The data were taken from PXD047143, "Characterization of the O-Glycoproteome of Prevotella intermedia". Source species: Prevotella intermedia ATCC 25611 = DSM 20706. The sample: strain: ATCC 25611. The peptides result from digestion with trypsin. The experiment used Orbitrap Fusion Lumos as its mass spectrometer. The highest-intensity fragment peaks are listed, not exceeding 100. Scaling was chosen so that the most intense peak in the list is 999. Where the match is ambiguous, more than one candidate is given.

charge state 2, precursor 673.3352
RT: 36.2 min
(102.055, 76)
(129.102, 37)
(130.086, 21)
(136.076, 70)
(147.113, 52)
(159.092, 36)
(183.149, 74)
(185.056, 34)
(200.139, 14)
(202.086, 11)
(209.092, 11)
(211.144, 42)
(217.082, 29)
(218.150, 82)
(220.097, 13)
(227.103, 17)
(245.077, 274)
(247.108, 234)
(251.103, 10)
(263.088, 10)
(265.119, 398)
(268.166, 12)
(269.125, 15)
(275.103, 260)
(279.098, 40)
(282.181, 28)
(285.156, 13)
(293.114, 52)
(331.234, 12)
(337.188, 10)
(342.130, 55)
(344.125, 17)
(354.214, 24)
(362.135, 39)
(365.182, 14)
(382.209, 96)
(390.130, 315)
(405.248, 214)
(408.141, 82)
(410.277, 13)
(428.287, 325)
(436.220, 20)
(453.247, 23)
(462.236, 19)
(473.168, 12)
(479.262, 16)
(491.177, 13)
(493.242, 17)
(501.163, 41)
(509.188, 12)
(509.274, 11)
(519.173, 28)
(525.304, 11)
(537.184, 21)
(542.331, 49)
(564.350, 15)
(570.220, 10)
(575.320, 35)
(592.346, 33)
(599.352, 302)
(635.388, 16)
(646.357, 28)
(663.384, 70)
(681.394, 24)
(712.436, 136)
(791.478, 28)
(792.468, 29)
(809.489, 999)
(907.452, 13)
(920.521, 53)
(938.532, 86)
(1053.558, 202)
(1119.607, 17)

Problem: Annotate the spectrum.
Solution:
| m/z | ion |
|---|---|
| 147.113 | y1 |
| 218.150 | y2 |
| 331.234 | y3 |
| 428.287 | y4 |
| 542.331 | y5 |
| 599.352 | y6 |
| 712.436 | y7 |
| 809.489 | y8 |
| 405.248 | y8++ |
| 938.532 | y9 |
| 1053.558 | y10 |
| 293.114 | b2 |
| 408.141 | b3 |
| 537.184 | b4 |
| 129.102 | y1-H2O |
| 130.086 | y1-NH3 |
| 200.139 | y2-H2O |
| 410.277 | y4-H2O |
| 525.304 | y5-NH3 |
| 792.468 | y8-NH3 |
| 920.521 | y9-H2O |
| 275.103 | b2-H2O |
| 390.130 | b3-H2O |
| 519.173 | b4-H2O |
| 102.055 | a1 |
| 265.119 | a2 |
| 509.188 | a4 |
| 183.149 | internal PL-CO |
| 209.092 | internal EP-H2O |
| 211.144 | internal PL |
| 217.082 | internal DE-CO |
| 227.103 | internal EP |
| 245.077 | internal DE |
| 251.103 | internal YD-CO |
| 268.166 | internal PLG |
| 269.125 | internal GNP |
| 279.098 | internal YD |
| 282.181 | internal PLA |
| 285.156 | internal LGN |
| 342.130 | internal DEP |
| 382.209 | internal PLGN |
| 479.262 | internal PLGNP |
| 592.346 | internal PLGNPL |
| 136.076 | Imm-Y |

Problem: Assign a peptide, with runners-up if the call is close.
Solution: EYDEPLGNPLAK
Confidence: 0.99
Not ruled out: none in contention

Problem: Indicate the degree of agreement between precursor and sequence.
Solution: The calculated value is m/z 673.3353, and the resulting error is -0.2 ppm.

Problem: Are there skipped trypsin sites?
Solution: The peptide contains none.

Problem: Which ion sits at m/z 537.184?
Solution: m/z 537.184 is identified as b4, representing the first 4 residues (EYDE), charge 1+.